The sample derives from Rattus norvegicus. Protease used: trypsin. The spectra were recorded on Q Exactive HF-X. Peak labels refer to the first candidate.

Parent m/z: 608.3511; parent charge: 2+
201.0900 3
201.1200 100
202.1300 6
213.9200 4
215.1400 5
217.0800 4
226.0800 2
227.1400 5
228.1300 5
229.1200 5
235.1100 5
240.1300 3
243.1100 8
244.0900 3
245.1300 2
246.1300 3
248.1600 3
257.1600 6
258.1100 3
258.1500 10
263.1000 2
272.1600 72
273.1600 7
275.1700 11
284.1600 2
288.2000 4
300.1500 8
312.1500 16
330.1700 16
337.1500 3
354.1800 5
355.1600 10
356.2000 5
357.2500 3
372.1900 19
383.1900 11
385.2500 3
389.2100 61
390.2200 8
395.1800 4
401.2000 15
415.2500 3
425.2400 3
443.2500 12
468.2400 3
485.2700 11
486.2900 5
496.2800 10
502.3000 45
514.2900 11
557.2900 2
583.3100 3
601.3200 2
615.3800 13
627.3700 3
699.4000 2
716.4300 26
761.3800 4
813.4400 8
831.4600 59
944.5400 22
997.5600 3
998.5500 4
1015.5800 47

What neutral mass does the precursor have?
1214.688 Da, which is the difference m/z − 1.00728 multiplied by 2.

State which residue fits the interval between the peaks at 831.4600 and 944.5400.
The peaks are 113.0800 apart, matching leucine or isoleucine (L/I) with residue mass 113.0841.

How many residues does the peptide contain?
Residues: 11.

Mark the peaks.
- 201.12: b2
- 217.08: int. ES
- 243.11: int. NQ
- 257.16: y2-H2O
- 258.15: y2-NH3
- 272.16: b3
- 275.17: y2
- 357.25: a4
- 372.19: y3-NH3
- 385.25: b4
- 389.21: y3
- 443.25: int. LIES
- 485.27: y4-NH3
- 502.30: y4
- 627.37: b6
- 813.44: y7-H2O
- 831.46: y7
- 944.54: y8
- 997.56: y9-H2O
- 998.55: y9-NH3
- 1015.58: y9

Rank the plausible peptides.
#1 VTALIESLNQK (confidence 0.90)
#2 VTALEISLNQK (confidence 0.05)
Two adjacent residues could be the other way round.

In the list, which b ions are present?
b2, b3, b4 and b6.

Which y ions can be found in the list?
y2, y3, y4, y7, y8 and y9.

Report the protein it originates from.
DnaJ (Hsp40) homolog, subfamily B, member 12 (Dnajb12, Q5FVC4), residues 43 to 53.